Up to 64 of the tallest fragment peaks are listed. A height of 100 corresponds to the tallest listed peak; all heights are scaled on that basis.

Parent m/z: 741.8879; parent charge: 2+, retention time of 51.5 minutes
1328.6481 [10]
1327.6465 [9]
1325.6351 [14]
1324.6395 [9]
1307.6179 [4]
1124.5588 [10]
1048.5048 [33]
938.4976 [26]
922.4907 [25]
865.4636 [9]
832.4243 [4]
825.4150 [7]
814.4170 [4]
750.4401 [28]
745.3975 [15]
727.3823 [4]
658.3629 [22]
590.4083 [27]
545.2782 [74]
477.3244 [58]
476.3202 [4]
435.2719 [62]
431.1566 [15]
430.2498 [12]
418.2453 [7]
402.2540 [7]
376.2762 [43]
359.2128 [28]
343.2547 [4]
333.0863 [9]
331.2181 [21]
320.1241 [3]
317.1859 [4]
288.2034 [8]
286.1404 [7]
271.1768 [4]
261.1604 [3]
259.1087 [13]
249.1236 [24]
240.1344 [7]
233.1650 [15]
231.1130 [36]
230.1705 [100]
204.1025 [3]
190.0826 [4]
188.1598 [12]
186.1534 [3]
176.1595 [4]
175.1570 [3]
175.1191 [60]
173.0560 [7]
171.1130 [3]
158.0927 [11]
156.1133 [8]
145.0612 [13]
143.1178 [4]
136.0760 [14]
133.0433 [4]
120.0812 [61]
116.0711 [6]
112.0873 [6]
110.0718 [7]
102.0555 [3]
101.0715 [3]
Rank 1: [+229.1629]-EADISSTDFIR, very strong, 99%
PTMs: a TMT 6/10/11-plex tag on the N-terminus; Calculated monoisotopic mass: 1481.7565 Da; Intensity explained: 57%; Taxon: Mus musculus; Observed mass: 1481.761 Da
Fragment annotation:
102.0555: Imm-E
112.0873: Imm-R-17
120.0812: Imm-F
158.0927: y1-17
175.1191: y1
230.1705: cleaved tag
233.1650: int. FI-28
261.1604: int. FI
271.1768: y2-17
288.2034: y2
331.2181: a1
359.2128: b1
402.2540: a2
418.2453: y3-17
430.2498: b2
435.2719: y3
545.2782: b3
658.3629: b4
727.3823: b5-18
745.3975: b5
814.4170: b6-18
825.4150: y7
832.4243: b6
938.4976: y8
1048.5048: b8
1124.5588: y10

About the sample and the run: Sample organism: Mus musculus. Recorded for this sample: material: skeletal muscle. Proteolysis was carried out with trypsin. Spectrometer: Q Exactive HF.